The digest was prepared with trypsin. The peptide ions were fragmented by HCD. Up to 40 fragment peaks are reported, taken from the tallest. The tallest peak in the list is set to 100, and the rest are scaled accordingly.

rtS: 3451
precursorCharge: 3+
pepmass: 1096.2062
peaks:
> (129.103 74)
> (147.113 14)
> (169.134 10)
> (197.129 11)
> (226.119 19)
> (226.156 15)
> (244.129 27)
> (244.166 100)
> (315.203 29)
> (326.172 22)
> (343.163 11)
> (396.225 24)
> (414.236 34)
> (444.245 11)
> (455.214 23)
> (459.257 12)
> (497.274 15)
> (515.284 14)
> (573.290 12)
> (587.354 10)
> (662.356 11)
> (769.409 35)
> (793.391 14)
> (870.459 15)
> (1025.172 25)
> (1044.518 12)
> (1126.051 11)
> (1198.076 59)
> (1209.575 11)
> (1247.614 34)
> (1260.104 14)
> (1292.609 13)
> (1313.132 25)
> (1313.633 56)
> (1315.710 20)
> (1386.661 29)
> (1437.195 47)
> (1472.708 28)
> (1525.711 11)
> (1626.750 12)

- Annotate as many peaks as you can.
  244.166,y2
129.103,y1-H2O
1198.076,y21^2
1313.633,y23^2 isotope
1437.195,y25^2
769.409,y7
1247.614,y22^2
414.236,b4
1386.661,y24^2
315.203,y3
1472.708,y26^2
244.129,int(DK)
1313.132,y23^2
396.225,b4-H2O
455.214,int(PVEE)
326.172,b3-NH3
497.274,b5-H2O
226.156,y2-H2O
870.459,y8
515.284,b5
793.391,b7
147.113,y1
459.257,int(FLTP)
1044.518,y18^2
573.290,y5
662.356,b6
197.129,int(PV)
444.245,y4
1126.051,y19^2
169.134,int(PV-CO)

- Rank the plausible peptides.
  VDKATFMVGSYGPRPEEYEFLTPVEEAPK
Conf.: very strong

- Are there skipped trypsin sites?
  n = 1; after K3.

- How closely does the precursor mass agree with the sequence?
  By calculation the m/z is 1096.2041, which means an error of +1.9 ppm.